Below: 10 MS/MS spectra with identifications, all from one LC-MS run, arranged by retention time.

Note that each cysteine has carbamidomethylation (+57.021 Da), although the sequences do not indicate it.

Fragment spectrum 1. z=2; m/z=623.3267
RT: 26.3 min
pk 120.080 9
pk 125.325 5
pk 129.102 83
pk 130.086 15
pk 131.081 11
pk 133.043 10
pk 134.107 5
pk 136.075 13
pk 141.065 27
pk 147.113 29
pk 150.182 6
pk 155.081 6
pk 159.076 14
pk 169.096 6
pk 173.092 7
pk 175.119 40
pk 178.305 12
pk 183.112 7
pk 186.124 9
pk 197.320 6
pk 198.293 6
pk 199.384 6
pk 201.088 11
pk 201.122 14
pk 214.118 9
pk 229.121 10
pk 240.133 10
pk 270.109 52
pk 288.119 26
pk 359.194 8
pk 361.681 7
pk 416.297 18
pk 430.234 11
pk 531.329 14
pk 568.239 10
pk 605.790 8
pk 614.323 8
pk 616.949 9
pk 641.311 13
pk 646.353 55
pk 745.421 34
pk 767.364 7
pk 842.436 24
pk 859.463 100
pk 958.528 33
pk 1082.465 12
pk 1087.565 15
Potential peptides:
  GTEVNVDDIKR (prob. 99%)
Monoisotopic mass: 1244.6361 Da
Explained intensity: 59%
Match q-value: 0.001
Order not shown by the fragments: G1-T2, I9-K10
Explained peaks: 131.081: a2 | 141.065: b2-H2O | 159.076: b2 | 175.119: y1 | 186.124: int VN-CO | 214.118: int VN | 270.109: b3-H2O | 288.119: b3 | 416.297: y3 | 430.234: y7++ | 531.329: y4 | 614.323: precursor-H2O++ | 646.353: y5 | 745.421: y6 | 842.436: y7-NH3 | 859.463: y7 | 958.528: y8 | 1087.565: y9

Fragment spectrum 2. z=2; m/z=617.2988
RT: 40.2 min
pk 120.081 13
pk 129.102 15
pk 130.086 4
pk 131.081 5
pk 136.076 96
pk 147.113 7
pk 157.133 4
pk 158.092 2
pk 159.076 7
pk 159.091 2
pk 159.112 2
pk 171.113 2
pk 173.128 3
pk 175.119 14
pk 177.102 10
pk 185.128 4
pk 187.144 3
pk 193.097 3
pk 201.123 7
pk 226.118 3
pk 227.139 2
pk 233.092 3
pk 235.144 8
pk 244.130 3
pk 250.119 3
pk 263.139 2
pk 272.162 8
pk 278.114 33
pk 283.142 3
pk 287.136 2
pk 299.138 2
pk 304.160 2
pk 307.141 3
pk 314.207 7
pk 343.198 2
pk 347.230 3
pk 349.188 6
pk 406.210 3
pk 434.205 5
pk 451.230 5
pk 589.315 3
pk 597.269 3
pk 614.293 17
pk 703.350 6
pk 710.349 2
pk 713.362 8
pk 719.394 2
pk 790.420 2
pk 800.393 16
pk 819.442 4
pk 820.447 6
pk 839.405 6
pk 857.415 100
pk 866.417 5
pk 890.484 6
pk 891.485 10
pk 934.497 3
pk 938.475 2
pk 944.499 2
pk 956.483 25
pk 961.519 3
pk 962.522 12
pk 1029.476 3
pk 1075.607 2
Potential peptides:
  GGYVGSVYFER (prob. 99%)
Monoisotopic mass: 1232.5826 Da
Explained intensity: 67%
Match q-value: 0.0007
Order not shown by the fragments: G1-Y3
Explained peaks: 120.081: Imm-F | 136.076: Imm-Y | 158.092: y1-NH3 | 175.119: y1 | 226.118: int VGS-H2O | 235.144: int YV-CO | 244.130: int VGS | 250.119: a3 | 263.139: int YV | 278.114: b3 | 287.136: y2-NH3 | 304.160: y2 | 406.210: a5 | 434.205: b5 | 451.230: y3 | 597.269: y4-NH3 | 614.293: y4 | 713.362: y5 | 800.393: y6 | 839.405: y7-H2O | 857.415: y7 | 938.475: y8-H2O | 956.483: y8
Probable co-eluting peptide: SALAATEELSIK (2+, m/z 616.84): 147.113: y1 | 159.076: b2 | 272.162: b3 | 343.198: b4 | 347.230: y3 | 819.442: y7 | 890.484: y8 | 961.519: y9

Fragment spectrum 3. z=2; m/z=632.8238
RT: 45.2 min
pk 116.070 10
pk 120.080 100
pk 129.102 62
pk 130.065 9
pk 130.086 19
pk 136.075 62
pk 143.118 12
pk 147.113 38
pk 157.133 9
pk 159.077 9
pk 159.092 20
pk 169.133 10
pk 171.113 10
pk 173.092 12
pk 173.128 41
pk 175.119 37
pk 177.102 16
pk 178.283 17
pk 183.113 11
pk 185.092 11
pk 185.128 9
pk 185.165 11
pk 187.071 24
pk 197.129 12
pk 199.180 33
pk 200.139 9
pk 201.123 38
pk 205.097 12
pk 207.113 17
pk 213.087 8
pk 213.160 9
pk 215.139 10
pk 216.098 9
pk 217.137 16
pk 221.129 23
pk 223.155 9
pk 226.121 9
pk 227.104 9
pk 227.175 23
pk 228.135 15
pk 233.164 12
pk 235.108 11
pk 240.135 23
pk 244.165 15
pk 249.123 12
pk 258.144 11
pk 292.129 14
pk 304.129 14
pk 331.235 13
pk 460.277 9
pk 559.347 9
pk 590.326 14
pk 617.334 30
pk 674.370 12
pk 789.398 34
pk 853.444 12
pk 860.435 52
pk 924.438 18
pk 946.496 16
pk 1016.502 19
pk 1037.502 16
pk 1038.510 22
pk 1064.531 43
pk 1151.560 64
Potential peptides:
  ISGFADDVEALK (prob. 99%)
Monoisotopic mass: 1263.6347 Da
Explained intensity: 45%
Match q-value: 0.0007
Order not shown by the fragments: A10-L11
Explained peaks: 120.080: Imm-F | 129.102: y1-H2O | 130.086: y1-NH3 | 147.113: y1 | 173.128: a2 | 183.113: b2-H2O | 201.123: b2 | 240.135: b3-H2O | 258.144: b3 | 292.129: int SGF | 331.235: y3 | 460.277: y4 | 559.347: y5 | 674.370: y6 | 789.398: y7 | 860.435: y8 | 1064.531: y10 | 1151.560: y11

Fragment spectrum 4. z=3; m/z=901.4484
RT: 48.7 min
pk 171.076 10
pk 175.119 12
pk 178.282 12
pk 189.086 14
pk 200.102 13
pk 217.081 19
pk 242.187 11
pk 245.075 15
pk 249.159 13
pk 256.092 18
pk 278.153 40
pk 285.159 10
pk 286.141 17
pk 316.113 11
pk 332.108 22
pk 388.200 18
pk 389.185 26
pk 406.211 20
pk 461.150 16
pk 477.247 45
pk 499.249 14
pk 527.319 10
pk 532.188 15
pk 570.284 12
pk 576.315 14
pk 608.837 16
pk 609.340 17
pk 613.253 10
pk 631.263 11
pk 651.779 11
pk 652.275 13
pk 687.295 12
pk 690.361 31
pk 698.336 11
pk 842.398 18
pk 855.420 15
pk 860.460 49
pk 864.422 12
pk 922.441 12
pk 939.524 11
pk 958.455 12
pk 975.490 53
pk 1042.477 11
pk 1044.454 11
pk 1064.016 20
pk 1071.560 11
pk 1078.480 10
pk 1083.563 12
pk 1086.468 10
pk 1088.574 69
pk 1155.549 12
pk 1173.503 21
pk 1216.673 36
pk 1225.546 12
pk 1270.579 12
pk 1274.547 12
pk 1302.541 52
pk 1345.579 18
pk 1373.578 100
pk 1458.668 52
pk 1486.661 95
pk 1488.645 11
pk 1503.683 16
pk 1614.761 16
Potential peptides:
  TDDEAVQREEEAIKLDGLNVAQMK (prob. 99%)
Monoisotopic mass: 2701.3229 Da
Explained intensity: 78%
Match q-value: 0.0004
Order not shown by the fragments: T1-D2, V6-E9, G17-L18, M23-K24
Explained peaks: 189.086: a2 | 200.102: int AQ | 217.081: b2 | 242.187: int IK | 245.075: int DE | 278.153: y2 | 286.141: int LDG | 316.113: int DEA | 332.108: b3 | 388.200: y3-H2O | 389.185: y3-NH3 | 406.211: y3 | 461.150: b4 | 477.247: y4 | 532.188: b5 | 576.315: y5 | 608.837: y11++ | 609.340: y11++ M+1 | 651.779: b11++ | 687.295: b12++ | 690.361: y6 | 855.420: b15-H2O++ | 860.460: y8 | 864.422: b15++ | 958.455: y9-NH3 | 975.490: y9 | 1044.454: b9 | 1064.016: b19++ | 1071.560: y10-NH3 | 1088.574: y10 | 1173.503: b10 | 1216.673: y11 | 1274.547: a11 | 1302.541: b11 | 1345.579: a12 | 1373.578: b12 | 1458.668: a13 | 1486.661: b13 | 1614.761: b14

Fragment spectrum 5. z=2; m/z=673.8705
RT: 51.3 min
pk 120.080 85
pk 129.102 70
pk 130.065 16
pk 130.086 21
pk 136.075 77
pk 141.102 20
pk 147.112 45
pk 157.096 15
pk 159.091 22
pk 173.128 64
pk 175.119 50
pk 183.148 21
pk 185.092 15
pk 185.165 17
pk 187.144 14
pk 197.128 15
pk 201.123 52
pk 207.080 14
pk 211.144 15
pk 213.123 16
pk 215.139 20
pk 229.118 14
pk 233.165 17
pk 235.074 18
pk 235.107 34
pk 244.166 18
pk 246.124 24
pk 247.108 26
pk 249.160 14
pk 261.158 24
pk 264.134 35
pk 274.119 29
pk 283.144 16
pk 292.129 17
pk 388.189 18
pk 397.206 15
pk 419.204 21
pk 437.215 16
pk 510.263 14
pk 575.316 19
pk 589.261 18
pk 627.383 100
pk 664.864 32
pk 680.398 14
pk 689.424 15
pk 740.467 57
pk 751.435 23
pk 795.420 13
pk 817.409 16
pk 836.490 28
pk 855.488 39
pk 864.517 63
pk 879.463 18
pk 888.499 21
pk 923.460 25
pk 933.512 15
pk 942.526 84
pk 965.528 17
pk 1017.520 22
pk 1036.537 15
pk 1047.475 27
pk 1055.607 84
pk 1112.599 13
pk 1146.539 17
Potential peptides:
  QYLSDIPLIER (prob. 99%)
Monoisotopic mass: 1345.7242 Da
Explained intensity: 35%
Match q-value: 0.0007
Order not shown by the fragments: Q1-Y2, L8-E10
Explained peaks: 136.075: Imm-Y | 175.119: y1 | 264.134: a2 | 274.119: b2-H2O | 292.129: b2 | 388.189: b3-NH3 | 589.261: b5-H2O | 627.383: y5 | 664.864: precursor-H2O++ | 740.467: y6 | 817.409: b7 | 855.488: y7 | 942.526: y8 | 1055.607: y9

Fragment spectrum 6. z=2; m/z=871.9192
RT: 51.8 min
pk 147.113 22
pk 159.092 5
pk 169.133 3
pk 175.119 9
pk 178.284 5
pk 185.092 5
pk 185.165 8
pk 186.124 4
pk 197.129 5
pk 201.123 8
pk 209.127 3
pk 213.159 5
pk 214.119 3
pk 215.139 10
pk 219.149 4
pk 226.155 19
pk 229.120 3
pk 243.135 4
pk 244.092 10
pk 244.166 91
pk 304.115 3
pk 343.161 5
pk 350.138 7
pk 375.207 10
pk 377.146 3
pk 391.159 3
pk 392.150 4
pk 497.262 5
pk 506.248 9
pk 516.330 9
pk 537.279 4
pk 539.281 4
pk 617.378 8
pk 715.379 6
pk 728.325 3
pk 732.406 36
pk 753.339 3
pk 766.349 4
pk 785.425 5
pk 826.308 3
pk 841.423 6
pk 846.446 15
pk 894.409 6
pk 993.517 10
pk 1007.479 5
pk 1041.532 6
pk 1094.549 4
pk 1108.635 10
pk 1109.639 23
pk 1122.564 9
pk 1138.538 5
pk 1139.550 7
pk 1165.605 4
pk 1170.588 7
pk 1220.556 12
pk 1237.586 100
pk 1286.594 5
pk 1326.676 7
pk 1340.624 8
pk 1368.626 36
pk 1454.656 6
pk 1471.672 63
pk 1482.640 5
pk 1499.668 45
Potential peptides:
  RVFITDNFEDMMPK (prob. 99%)
Monoisotopic mass: 1741.8168 Da
Explained intensity: 70%
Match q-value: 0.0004
Order not shown by the fragments: R1-I4
Explained peaks: 147.113: y1 | 197.129: int IT-H2O | 215.139: int IT | 226.155: y2-H2O | 244.166: y2 | 375.207: y3 | 377.146: int DNF | 391.159: int NFE | 497.262: b8++ | 506.248: y4 | 516.330: b4 | 617.378: b5 | 715.379: b6-NH3 | 732.406: b6 | 846.446: b7 | 993.517: b8 | 1122.564: b9 | 1220.556: b10-NH3 | 1237.586: b10 | 1340.624: a11 | 1368.626: b11 | 1471.672: a12 | 1482.640: b12-NH3 | 1499.668: b12

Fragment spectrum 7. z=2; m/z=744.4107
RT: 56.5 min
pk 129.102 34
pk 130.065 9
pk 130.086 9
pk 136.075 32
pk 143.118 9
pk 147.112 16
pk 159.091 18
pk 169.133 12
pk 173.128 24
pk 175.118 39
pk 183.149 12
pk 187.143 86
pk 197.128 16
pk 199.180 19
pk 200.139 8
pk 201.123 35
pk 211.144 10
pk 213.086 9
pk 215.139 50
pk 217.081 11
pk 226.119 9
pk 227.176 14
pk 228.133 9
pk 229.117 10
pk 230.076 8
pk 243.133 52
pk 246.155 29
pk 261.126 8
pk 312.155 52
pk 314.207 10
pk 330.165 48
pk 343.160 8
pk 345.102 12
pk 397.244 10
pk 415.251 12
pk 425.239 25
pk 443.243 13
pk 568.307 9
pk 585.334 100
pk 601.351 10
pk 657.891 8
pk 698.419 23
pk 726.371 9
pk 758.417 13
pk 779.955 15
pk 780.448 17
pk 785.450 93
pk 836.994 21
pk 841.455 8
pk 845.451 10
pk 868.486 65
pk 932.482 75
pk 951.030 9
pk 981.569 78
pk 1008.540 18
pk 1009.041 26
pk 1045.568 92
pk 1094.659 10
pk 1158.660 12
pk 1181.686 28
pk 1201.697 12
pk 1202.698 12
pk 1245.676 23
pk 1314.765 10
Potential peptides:
  IESILM[+15.9949]SLPLEAR (prob. 99%)
Monoisotopic mass: 1486.8065 Da
Explained intensity: 66%
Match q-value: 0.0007
Order not shown by the fragments: I1-E2, P9-E11
Explained peaks: 173.128: int SI-CO | 175.118: y1 | 183.149: int LP-CO | 199.180: int IL-CO | 201.123: int SI | 211.144: int LP | 215.139: a2 | 217.081: int ES | 227.176: int IL | 243.133: b2 | 246.155: y2 | 261.126: int LM[+15.9949] | 312.155: b3-H2O | 314.207: int SIL | 330.165: b3 | 425.239: b4-H2O | 568.307: y5-NH3 | 585.334: y5 | 698.419: y6 | 785.450: y7 | 868.486: y8-CH4SO | 932.482: y8 | 981.569: y9-CH4SO | 1045.568: y9 | 1094.659: y10-CH4SO | 1158.660: y10 | 1181.686: y11-CH4SO | 1245.676: y11

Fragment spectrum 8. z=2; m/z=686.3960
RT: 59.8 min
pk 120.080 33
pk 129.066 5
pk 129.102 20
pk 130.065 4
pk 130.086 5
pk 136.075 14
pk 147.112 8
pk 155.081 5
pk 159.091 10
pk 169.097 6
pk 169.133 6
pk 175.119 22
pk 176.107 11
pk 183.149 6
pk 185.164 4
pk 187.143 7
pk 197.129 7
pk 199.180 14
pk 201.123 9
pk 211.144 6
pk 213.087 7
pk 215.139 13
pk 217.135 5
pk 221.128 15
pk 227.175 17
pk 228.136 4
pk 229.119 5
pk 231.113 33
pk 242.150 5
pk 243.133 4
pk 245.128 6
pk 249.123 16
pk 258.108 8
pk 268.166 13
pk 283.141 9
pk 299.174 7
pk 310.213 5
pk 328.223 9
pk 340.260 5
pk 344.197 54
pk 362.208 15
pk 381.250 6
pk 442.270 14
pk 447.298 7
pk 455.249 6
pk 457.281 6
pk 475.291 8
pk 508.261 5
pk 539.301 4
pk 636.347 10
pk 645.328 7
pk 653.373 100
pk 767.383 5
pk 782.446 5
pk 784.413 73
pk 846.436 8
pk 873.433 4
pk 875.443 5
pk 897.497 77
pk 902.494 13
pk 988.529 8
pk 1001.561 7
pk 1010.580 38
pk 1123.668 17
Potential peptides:
  FTLLIMPNGPIR (prob. 99%)
Monoisotopic mass: 1370.7744 Da
Explained intensity: 71%
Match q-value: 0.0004
Order not shown by the fragments: F1-T2, P7-I11
Explained peaks: 120.080: Imm-F | 155.081: int GP | 175.119: y1 | 183.149: int PI-CO | 187.143: int TL-CO | 197.129: int TL-H2O | 199.180: int LL-CO | 211.144: int PI | 215.139: int TL | 221.128: a2 | 227.175: int LL | 231.113: b2-H2O | 249.123: b2 | 268.166: int GPI | 310.213: int TLL-H2O | 328.223: int TLL | 340.260: int LLI | 344.197: b3-H2O | 362.208: b3 | 447.298: a4 | 457.281: b4-H2O | 475.291: b4 | 636.347: y6-NH3 | 653.373: y6 | 767.383: y7-NH3 | 784.413: y7 | 897.497: y8 | 1010.580: y9 | 1123.668: y10

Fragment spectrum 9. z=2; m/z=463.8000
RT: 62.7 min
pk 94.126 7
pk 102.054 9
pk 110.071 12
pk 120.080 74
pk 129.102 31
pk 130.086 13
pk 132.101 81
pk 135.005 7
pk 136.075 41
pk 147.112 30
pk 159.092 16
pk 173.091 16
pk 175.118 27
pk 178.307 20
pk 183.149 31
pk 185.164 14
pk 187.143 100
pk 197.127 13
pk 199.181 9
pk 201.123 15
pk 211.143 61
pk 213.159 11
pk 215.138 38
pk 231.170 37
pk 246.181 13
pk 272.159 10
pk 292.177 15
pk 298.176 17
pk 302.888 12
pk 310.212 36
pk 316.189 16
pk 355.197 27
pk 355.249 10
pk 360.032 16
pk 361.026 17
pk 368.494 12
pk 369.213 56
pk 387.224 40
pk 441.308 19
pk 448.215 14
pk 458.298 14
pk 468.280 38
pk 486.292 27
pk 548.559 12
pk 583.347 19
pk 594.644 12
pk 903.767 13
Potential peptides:
  TITAVPLVI (prob. 99%)
Monoisotopic mass: 925.5848 Da
Explained intensity: 58%
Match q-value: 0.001
Order not shown by the fragments: T1-I2
Explained peaks: 132.101: y1 | 173.091: int TA | 183.149: int PL-CO | 187.143: a2 | 197.127: b2-H2O | 211.143: int PL | 213.159: y2-H2O | 215.138: b2 | 231.170: y2 | 272.159: int TAV | 298.176: b3-H2O | 310.212: int VPL | 316.189: b3 | 369.213: b4-H2O | 387.224: b4 | 441.308: y4 | 458.298: a5 | 468.280: b5-H2O | 486.292: b5 | 583.347: b6

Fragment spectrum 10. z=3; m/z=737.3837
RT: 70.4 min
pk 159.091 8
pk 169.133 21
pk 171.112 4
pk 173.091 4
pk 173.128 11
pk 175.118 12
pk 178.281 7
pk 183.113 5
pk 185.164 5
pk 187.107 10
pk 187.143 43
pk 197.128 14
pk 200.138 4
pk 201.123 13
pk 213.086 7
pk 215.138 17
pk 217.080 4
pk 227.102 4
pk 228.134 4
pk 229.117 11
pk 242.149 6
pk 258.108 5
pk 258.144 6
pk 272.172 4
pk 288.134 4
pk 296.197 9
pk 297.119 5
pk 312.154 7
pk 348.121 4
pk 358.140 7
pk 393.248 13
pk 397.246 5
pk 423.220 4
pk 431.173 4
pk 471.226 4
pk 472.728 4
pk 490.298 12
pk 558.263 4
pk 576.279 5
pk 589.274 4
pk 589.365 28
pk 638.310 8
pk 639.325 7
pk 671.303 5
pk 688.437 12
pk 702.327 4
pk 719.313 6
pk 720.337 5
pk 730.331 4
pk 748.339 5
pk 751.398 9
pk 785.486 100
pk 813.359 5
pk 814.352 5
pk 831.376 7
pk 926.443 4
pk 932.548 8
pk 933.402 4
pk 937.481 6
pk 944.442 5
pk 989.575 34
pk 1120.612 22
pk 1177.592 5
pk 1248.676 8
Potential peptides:
  TIMDTWTLQMGFPVVTITR (prob. 99%)
Monoisotopic mass: 2209.1275 Da
Explained intensity: 66%
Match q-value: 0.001
Order not shown by the fragments: T1-I2, M3-W6, T7-L8, T16-T18
Explained peaks: 159.091: Imm-W | 173.128: int VT-CO | 175.118: y1 | 183.113: int VT-H2O | 187.143: a2 | 197.128: b2-H2O | 201.123: int VT | 215.138: b2 | 217.080: int DT | 242.149: int LQ | 288.134: int TW | 296.197: int PVV | 348.121: int MDT | 393.248: y7++ | 397.246: int PVVT | 490.298: y4 | 589.365: y5 | 688.437: y6 | 720.337: a6 | 730.331: b6-H2O | 748.339: b6 | 785.486: y7 | 831.376: b7-H2O | 932.548: y8 | 944.442: b8-H2O | 989.575: y9 | 1120.612: y10 | 1248.676: y11

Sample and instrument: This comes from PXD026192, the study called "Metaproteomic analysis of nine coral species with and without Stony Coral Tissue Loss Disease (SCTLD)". Coral skeleton with tissue was lysed in 5% SDS by brushing and tip sonication, then reduced (DTT), alkylated (CAA) and trypsin-digested on micro S-traps; label-free bottom-up LC-MS/MS on an Orbitrap Fusion Lumos. Conditions of this sample: organism: Dichocoenia stokesii; material: coral nubbin (tissue with skeleton). The digestion used trypsin. Source instrument: Orbitrap Fusion Lumos.